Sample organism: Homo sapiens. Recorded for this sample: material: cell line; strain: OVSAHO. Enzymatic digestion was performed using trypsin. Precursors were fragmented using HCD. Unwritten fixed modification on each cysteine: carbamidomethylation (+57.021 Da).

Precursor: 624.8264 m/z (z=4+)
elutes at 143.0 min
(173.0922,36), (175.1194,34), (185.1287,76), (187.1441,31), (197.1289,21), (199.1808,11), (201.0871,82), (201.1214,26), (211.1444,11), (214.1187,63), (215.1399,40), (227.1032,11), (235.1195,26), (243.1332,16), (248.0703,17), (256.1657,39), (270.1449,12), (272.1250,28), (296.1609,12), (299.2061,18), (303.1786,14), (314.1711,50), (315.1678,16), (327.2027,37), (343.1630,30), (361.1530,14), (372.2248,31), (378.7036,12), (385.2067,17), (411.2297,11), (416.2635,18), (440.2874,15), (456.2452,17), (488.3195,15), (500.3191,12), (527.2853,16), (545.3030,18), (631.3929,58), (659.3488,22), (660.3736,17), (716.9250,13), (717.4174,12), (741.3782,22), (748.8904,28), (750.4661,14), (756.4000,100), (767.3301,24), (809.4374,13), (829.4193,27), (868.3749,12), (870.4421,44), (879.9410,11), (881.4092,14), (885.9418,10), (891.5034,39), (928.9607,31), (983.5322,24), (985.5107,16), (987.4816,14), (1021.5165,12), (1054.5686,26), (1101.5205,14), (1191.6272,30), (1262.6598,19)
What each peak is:
y(1): 175.1194
b(3): 214.1187
internal AAE: 272.1250
internal AEL-H2O: 296.1609
y(2): 303.1786
internal AEL: 314.1711
a(4): 315.1678
b(4): 343.1630
internal LSC: 361.1530
y(6)^2+: 378.7036
internal AAEL: 385.2067
y(3): 416.2635
b(5): 456.2452
b(6): 527.2853
y(4): 545.3030
y(5): 659.3488
y(13)^2+: 748.8904
y(6): 756.4000
y(7): 870.4421
y(16)^2+: 928.9607
y(8): 983.5322
y(17)^2+: 985.5107
y(9): 1054.5686
y(10): 1191.6272
y(11): 1262.6598
Best hit: AAAELALSCLPHAHALNPNEIQR
Probability correct: 99%
Mods: only the fixed ones
Chemical formula: C107H174N34O33S
Monoisotopic mass: 2495.2703 Da
Share of listed intensity explained: 43%
Backbone bonds with an ion: 17 of 22
Protein: Zinc finger SWIM domain-containing protein 8 (ZSWIM8, A7E2V4)
Organism: Homo sapiens
Precursor neutral mass: 2495.276 Da
Order taken from the database: S8-L10, P11-H12